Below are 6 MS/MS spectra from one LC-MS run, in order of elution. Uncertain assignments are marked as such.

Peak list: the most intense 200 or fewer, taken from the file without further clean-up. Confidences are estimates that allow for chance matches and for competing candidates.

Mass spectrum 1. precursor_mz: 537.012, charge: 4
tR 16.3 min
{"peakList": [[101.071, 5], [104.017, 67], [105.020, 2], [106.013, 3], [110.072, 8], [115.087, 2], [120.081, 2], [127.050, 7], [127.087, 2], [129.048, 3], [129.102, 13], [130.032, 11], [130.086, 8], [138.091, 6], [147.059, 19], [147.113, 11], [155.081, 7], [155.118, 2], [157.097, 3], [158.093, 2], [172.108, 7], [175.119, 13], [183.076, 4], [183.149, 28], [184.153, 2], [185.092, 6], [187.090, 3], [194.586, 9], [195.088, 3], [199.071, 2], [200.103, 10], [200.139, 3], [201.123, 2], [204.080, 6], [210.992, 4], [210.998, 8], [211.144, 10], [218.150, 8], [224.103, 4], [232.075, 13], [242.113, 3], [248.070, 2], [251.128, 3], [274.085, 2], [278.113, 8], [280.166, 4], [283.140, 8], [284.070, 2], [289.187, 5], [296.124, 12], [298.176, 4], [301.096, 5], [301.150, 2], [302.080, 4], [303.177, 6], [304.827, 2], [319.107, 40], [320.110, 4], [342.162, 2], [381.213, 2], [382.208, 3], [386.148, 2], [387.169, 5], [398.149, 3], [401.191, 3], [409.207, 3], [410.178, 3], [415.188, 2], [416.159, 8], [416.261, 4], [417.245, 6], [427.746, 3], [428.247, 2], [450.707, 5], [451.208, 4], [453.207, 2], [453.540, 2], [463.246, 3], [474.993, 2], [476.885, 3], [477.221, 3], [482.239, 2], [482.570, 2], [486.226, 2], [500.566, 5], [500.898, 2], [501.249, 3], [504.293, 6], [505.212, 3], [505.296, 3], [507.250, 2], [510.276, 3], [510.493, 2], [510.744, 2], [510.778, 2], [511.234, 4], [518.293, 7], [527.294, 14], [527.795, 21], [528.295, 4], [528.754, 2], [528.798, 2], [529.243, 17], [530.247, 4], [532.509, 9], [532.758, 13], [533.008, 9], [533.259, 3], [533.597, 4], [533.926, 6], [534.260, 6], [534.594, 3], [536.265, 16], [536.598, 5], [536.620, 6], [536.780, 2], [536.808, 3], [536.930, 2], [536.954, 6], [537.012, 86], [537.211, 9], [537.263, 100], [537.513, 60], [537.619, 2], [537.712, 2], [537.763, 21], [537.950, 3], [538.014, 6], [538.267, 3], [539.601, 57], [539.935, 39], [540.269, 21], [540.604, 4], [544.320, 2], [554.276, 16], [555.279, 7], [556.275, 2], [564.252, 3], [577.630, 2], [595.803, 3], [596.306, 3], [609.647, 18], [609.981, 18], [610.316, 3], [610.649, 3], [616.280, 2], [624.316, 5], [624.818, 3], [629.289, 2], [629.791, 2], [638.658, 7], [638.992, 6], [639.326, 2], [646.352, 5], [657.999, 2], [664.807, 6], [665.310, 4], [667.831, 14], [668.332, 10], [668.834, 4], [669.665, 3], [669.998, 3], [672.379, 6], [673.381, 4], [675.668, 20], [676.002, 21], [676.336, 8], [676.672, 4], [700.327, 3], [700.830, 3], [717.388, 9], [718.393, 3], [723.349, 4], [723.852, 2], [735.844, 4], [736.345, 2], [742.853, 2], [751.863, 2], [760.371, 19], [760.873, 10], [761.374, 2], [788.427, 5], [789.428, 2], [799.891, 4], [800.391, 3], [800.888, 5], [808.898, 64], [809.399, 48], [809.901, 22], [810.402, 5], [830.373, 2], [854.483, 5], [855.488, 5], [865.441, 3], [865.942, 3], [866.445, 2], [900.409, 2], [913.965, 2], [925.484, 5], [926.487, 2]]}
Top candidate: C[+71.0371]GSPLPGQSGHQHAAQTGAAAK (90%)
Explained peaks:
mz,ion
147.113,y1
218.150,y2
289.187,y3
417.245,y5
518.293,y6
646.352,y7
717.388,y8
788.427,y9
925.484,y10
463.246,y10^2
595.803,y12^2
624.316,y13^2
667.831,y14^2
760.371,y16^2
507.250,y16^3
808.898,y17^2
539.601,y17^3
865.441,y18^2
913.965,y19^2
609.647,y19^3
638.658,y20^3
232.075,b2
319.107,b3
416.159,b4
529.243,b5
453.207,b13^3
476.885,b14^3
500.566,b15^3
129.102,y1-18
130.086,y1-17
200.139,y2-18
201.123,y2-17
723.349,y15-17^2
751.863,y16-17^2
799.891,y17-18^2
301.096,b3-18
398.149,b4-18
511.234,b5-18
147.059,a1
204.080,a2
501.249,a5
532.509,prec-18^4
532.758,prec-17^4
537.012,prec^4
127.087,PG-28 internal
155.081,PG internal
157.097,SP-28 internal
172.108,AQ-28 internal
183.149,PL-28 internal
185.092,SP internal
195.088,GH internal
200.103,AQ internal
211.144,PL internal
224.103,GSP-18 internal
242.113,GSP internal
280.166,SPL-18 internal
283.140,PGQ internal
298.176,SPL internal
301.150,AQT internal
410.178,QSGH internal
564.252,PGQSGH internal
101.071,immonium Q
110.072,immonium H
184.153,PL-28 internal+i
320.110,b3+i
453.540,b13^3+i
477.221,b14^3+i
500.898,b15^3+i
530.247,b5+i
533.008,prec-17^4+i
533.259,prec-17^4+2i
537.263,prec^4+i
537.513,prec^4+2i
537.763,prec^4+3i
539.935,y17^3+i
540.269,y17^3+2i
540.604,y17^3+3i
596.306,y12^2+i
609.981,y19^3+i
610.316,y19^3+2i
610.649,y19^3+3i
624.818,y13^2+i
638.992,y20^3+i
639.326,y20^3+2i
668.332,y14^2+i
668.834,y14^2+2i
718.393,y8+i
723.852,y15-17^2+i
760.873,y16^2+i
761.374,y16^2+2i
789.428,y9+i
800.391,y17-18^2+i
800.888,y17-18^2+2i
809.399,y17^2+i
809.901,y17^2+2i
810.402,y17^2+3i
865.942,y18^2+i
866.445,y18^2+2i
926.487,y10+i

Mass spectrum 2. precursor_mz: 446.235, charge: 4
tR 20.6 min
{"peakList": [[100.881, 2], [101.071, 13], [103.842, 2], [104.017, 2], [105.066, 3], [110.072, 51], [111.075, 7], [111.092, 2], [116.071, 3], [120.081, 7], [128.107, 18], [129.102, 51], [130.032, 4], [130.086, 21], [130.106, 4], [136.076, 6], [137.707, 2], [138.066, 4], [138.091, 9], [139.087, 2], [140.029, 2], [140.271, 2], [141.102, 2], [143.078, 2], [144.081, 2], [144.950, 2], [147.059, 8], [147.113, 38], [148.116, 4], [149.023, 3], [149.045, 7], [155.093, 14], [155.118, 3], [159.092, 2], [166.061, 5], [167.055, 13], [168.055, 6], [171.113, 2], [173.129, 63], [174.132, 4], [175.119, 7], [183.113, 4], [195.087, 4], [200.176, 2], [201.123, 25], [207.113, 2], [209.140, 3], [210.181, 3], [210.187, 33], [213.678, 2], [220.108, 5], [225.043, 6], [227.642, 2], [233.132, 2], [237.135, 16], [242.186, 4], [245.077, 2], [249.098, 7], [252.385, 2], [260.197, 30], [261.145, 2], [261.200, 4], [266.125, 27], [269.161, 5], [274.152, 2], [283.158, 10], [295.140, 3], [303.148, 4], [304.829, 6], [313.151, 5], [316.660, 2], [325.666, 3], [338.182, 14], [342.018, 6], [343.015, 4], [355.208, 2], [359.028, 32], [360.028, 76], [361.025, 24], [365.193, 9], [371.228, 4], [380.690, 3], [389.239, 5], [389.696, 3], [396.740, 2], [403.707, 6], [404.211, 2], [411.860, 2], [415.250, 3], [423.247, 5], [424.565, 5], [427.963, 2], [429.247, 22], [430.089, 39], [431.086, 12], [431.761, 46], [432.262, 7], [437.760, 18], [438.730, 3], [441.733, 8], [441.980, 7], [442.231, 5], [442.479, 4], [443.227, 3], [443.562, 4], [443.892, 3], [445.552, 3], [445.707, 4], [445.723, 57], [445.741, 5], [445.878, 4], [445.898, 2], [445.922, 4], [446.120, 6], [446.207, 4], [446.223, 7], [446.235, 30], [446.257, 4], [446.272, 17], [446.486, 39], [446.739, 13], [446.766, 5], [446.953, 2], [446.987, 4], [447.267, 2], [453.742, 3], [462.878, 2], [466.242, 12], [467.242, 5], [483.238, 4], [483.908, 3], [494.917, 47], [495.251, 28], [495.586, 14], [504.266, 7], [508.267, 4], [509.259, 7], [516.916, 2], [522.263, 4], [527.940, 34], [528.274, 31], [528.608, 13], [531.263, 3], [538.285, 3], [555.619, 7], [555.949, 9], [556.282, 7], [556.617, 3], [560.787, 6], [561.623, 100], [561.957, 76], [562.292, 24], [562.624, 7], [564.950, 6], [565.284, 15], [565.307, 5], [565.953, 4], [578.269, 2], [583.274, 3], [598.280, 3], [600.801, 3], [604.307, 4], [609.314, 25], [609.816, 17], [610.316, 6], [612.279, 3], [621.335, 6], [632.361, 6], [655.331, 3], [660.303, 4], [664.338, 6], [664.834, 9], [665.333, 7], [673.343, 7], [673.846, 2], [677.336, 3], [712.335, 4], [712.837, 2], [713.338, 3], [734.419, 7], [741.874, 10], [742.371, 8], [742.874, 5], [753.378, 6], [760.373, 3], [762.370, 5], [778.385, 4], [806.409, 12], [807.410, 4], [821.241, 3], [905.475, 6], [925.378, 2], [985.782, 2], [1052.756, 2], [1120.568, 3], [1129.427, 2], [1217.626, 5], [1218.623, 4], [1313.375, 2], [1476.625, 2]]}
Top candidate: VTVHQPSQVC[+71.0371]KDELK (90%)
Explained peaks:
mz,ion
147.113,y1
260.197,y2
389.239,y3
504.266,y4
632.361,y5
806.409,y6
403.707,y6^2
905.475,y7
1120.568,y9
560.787,y9^2
1217.626,y10
609.314,y10^2
673.343,y11^2
741.874,y12^2
494.917,y12^3
527.940,y13^3
561.623,y14^3
201.123,b2
565.307,b5
283.158,b5^2
129.102,y1-18
130.086,y1-17
242.186,y2-18
371.228,y3-18
508.267,y8-18^2
600.801,y10-17^2
664.338,y11-18^2
664.834,y11-17^2
183.113,b2-18
274.152,b5-18^2
173.129,a2
441.733,prec-18^4
441.980,prec-17^4
446.235,prec^4
209.140,VH-28 internal
237.135,VH internal
245.077,DE internal
266.125,HQ internal
295.140,QPS-18 internal
303.148,C[+71.0371]K internal
313.151,QPS internal
338.182,TVH internal
365.193,VHQ internal
466.242,TVHQ internal
101.071,immonium Q
110.072,immonium H
111.075,immonium H+i
130.106,y1-18+i
148.116,y1+i
174.132,a2+i
261.200,y2+i
404.211,y6^2+i
442.231,prec-17^4+i
442.479,prec-17^4+2i
446.486,prec^4+i
446.739,prec^4+2i
446.987,prec^4+3i
467.242,TVHQ internal+i
495.251,y12^3+i
495.586,y12^3+2i
528.274,y13^3+i
528.608,y13^3+2i
561.957,y14^3+i
562.292,y14^3+2i
562.624,y14^3+3i
609.816,y10^2+i
610.316,y10^2+2i
665.333,y11-17^2+i
673.846,y11^2+i
742.371,y12^2+i
742.874,y12^2+2i
807.410,y6+i
1218.623,y10+i

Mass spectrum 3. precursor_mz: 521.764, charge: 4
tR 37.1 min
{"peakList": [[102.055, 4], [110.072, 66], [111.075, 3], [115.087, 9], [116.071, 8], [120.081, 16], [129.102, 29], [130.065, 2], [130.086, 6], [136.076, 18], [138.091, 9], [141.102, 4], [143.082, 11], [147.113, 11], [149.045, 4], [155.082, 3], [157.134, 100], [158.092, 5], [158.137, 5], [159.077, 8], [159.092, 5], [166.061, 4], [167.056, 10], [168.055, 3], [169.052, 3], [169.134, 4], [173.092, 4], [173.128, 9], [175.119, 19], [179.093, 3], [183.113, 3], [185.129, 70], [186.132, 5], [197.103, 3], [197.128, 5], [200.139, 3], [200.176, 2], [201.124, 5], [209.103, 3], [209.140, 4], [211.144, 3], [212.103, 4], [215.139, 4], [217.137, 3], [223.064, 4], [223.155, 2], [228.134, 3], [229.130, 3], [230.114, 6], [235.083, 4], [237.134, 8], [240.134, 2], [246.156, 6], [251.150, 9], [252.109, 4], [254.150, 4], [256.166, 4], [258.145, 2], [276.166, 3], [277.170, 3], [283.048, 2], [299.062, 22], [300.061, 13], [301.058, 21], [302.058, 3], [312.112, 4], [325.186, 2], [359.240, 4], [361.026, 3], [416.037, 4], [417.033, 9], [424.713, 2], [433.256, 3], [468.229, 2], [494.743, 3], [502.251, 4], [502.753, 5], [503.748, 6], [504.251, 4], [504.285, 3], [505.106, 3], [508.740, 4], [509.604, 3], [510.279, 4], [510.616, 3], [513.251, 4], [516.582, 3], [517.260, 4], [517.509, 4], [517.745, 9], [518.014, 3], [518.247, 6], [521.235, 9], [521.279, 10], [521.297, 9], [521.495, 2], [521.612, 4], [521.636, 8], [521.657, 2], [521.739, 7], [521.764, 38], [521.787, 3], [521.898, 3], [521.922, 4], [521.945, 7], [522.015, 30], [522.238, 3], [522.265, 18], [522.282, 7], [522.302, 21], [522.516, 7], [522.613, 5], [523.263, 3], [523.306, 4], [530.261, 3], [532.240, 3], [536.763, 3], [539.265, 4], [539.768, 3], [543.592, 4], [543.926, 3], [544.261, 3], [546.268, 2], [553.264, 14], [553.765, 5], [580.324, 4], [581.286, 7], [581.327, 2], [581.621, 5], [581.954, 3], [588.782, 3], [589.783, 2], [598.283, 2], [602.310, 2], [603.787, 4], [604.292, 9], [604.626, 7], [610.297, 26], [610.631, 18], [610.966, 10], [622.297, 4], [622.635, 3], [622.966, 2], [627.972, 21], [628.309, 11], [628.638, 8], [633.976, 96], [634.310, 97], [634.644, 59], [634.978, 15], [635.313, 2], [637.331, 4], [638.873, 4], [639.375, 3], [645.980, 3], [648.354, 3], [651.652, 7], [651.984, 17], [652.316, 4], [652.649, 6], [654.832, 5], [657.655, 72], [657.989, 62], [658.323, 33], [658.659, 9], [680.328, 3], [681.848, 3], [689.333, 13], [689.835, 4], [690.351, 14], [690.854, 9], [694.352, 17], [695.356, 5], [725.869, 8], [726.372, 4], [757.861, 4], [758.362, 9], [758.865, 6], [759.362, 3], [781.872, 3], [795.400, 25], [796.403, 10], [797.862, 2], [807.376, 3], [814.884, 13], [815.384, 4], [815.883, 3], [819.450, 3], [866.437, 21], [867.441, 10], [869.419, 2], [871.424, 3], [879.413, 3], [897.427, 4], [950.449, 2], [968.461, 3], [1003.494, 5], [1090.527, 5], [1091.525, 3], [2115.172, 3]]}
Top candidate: LAASLNHC[+71.0371]LSHATGDYIAR (90%)
Explained peaks:
mz,ion
175.119,y1
246.156,y2
359.240,y3
637.331,y5
694.352,y6
795.400,y7
866.437,y8
1003.494,y9
502.251,y9^2
1090.527,y10
602.310,y11^2
689.333,y12^2
757.861,y13^2
814.884,y14^2
543.592,y14^3
871.424,y15^2
581.286,y15^3
610.297,y16^3
633.976,y17^3
657.655,y18^3
185.129,b2
256.166,b3
781.872,b15^2
158.092,y1-17
229.130,y2-17
424.713,y8-18^2
536.763,y10-18^2
680.328,y12-18^2
325.186,b4-18
690.351,b7-17
157.134,a2
517.260,prec-18^4
517.509,prec-17^4
521.764,prec^4
115.087,AA-28 internal
143.082,AA internal
155.082,AT-18 internal
159.077,AS internal
173.092,AT internal
173.128,SL-28 internal
183.113,SL-18 internal
200.139,LN-28 internal
201.124,SL internal
209.103,HA internal
212.103,AAS-18 internal
228.134,LN internal
230.114,AAS internal
252.109,NH internal
312.112,HC[+71.0371] internal
110.072,immonium H
136.076,immonium Y
111.075,immonium H+i
158.137,a2+i
186.132,b2+i
502.753,y9^2+i
543.926,y14^3+i
544.261,y14^3+2i
581.621,y15^3+i
581.954,y15^3+2i
610.631,y16^3+i
610.966,y16^3+2i
634.310,y17^3+i
634.644,y17^3+2i
634.978,y17^3+3i
657.989,y18^3+i
658.323,y18^3+2i
658.659,y18^3+3i
689.835,y12^2+i
695.356,y6+i
796.403,y7+i
815.384,y14^2+i
815.883,y14^2+2i
867.441,y8+i
1091.525,y10+i

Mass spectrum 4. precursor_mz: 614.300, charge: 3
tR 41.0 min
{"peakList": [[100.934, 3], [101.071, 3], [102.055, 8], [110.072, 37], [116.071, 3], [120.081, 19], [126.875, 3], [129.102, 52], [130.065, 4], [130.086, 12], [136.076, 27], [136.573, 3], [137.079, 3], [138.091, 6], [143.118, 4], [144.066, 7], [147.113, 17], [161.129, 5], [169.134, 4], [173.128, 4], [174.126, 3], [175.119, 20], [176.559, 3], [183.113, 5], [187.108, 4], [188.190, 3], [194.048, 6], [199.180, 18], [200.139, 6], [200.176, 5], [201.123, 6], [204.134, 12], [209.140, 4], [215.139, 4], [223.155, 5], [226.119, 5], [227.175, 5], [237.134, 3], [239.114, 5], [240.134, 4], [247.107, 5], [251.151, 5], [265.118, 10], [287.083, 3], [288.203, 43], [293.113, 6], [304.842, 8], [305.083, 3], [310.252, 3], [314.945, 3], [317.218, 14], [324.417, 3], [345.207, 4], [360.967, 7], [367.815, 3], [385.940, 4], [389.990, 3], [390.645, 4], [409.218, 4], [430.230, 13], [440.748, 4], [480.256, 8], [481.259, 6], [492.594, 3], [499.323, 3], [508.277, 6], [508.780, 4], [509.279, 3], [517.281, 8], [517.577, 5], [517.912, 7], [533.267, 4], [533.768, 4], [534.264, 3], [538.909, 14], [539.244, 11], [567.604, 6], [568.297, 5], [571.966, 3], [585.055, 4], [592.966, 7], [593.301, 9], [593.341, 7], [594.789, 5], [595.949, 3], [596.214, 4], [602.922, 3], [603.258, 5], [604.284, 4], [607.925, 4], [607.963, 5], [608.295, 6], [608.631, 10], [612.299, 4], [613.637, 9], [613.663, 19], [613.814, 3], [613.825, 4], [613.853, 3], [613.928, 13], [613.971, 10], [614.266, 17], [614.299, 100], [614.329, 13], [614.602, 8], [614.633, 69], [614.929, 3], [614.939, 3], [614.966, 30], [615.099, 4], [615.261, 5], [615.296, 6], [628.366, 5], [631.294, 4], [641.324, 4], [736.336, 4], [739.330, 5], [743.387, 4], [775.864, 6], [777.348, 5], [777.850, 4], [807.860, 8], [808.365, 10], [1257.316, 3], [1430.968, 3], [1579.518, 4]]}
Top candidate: LLHTDHIQM(ox)M(ox)WDLR (90%)
Calculated mass: 1839.8760 Da
Bonds covered: 5 of 13
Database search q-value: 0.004
Explained peaks:
mz,ion
175.119,y1
288.203,y2
631.294,y9^2
739.330,y11^2
807.860,y12^2
538.909,y12^3
227.175,b2
777.348,b12^2
775.864,y12-64^2
199.180,a2
592.966,prec-64^3
608.295,prec-18^3
614.299,prec^3
101.071,immonium Q
110.072,immonium H
539.244,y12^3+i
593.301,prec-64^3+i
608.631,prec-18^3+i
614.633,prec^3+i
614.966,prec^3+2i
615.296,prec^3+3i
777.850,b12^2+i
808.365,y12^2+i

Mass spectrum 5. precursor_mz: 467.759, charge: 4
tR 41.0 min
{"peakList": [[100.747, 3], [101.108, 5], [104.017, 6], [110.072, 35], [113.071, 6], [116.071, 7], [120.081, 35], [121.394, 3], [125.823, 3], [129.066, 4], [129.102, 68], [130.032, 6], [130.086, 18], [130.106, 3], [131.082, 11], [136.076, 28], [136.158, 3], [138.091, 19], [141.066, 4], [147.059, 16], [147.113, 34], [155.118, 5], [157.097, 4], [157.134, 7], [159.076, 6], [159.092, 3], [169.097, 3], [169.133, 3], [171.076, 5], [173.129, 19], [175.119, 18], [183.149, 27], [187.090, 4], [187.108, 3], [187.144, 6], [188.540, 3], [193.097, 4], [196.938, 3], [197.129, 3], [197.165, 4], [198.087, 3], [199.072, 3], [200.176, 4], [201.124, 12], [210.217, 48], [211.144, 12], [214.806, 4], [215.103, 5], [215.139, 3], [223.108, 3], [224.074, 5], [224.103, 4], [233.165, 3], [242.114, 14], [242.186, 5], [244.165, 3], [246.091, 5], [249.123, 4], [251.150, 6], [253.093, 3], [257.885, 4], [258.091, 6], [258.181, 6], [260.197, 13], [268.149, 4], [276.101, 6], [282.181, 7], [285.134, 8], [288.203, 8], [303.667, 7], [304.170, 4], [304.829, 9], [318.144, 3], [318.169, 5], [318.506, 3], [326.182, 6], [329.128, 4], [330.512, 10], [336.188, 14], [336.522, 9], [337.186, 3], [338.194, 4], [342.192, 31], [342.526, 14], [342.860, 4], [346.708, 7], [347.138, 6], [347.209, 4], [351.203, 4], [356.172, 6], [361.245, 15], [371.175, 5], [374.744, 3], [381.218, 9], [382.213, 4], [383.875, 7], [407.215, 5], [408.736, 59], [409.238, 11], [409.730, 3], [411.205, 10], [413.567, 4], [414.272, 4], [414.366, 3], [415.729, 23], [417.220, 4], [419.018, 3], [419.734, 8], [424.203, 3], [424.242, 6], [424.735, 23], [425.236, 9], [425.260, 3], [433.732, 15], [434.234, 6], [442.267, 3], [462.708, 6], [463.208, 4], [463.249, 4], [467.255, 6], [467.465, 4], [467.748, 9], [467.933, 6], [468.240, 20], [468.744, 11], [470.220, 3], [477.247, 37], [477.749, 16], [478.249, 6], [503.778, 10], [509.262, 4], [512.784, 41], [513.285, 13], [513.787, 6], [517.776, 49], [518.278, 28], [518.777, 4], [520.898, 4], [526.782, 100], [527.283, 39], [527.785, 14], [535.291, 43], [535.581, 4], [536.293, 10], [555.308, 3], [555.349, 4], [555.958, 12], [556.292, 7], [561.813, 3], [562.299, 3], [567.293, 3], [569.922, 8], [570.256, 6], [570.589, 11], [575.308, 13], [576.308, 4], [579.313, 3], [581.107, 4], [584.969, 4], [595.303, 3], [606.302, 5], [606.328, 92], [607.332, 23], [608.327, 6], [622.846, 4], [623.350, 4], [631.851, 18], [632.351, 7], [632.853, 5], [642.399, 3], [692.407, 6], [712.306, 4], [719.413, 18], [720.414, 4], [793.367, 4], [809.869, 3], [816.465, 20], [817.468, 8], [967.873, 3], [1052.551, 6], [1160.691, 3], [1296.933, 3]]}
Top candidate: KLAEIHC[+71.0371]SVPLAC[+71.0371]TLK (90%)
Explained peaks:
mz,ion
147.113,y1
260.197,y2
361.245,y3
535.291,y4
268.149,y4^2
606.328,y5
303.667,y5^2
719.413,y6
816.465,y7
408.736,y7^2
242.186,b2
442.267,b4
555.349,b5
692.407,b6
346.708,b6^2
433.732,b7^2
477.247,b8^2
1052.551,b9
526.782,b9^2
575.308,b10^2
383.875,b10^3
631.851,b11^2
129.102,y1-18
130.086,y1-17
351.203,y6-18^2
338.194,b6-17^2
517.776,b9-18^2
622.846,b11-18^2
101.108,a1
414.272,a4
169.097,SV-18 internal
169.133,VP-28 internal
183.149,PL-28 internal
187.108,SV internal
187.144,TL-28 internal
197.129,VP internal
211.144,PL internal
215.139,TL internal
246.091,AC[+71.0371] internal
251.150,IH internal
258.091,C[+71.0371]T-18 internal
276.101,C[+71.0371]T internal
282.181,PLA internal
329.128,AC[+71.0371]T-18 internal
347.138,AC[+71.0371]T internal
110.072,immonium H
130.106,y1-18+i
304.170,y5^2+i
347.209,b6^2+i
409.238,y7^2+i
434.234,b7^2+i
477.749,b8^2+i
478.249,b8^2+2i
518.278,b9-18^2+i
518.777,b9-18^2+2i
527.283,b9^2+i
527.785,b9^2+2i
536.293,y4+i
607.332,y5+i
623.350,b11-18^2+i
632.351,b11^2+i
632.853,b11^2+2i
720.414,y6+i
817.468,y7+i

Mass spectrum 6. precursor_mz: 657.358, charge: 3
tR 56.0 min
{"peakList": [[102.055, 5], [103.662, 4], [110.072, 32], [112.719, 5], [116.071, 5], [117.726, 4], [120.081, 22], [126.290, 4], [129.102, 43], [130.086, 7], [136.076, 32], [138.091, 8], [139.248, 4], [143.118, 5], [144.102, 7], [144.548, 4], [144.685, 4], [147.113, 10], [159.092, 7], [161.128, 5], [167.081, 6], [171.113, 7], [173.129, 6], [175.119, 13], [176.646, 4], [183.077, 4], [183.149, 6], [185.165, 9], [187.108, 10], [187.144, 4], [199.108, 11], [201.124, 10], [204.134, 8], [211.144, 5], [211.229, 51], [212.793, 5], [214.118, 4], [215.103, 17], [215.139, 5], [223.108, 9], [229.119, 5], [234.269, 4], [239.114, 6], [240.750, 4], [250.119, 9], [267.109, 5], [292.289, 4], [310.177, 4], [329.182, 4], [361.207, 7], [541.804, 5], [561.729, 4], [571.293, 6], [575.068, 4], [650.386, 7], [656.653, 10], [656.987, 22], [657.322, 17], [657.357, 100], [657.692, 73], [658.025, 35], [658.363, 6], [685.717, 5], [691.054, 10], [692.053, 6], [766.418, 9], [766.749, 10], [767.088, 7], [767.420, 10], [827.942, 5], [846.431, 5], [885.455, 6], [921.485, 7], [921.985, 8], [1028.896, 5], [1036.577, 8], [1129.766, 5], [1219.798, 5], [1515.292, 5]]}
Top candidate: no reliable match

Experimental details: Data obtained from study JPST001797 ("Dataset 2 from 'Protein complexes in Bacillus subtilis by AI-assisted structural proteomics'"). organism=Bacillus subtilis subsp. subtilis str. 168. The sample: strain: 168; material: cell debris (insoluble fraction); treatment: in-cell crosslinking with DSSO; fraction: SCX 14. Protease: trypsin. Mass spectrometer used: Q Exactive HF.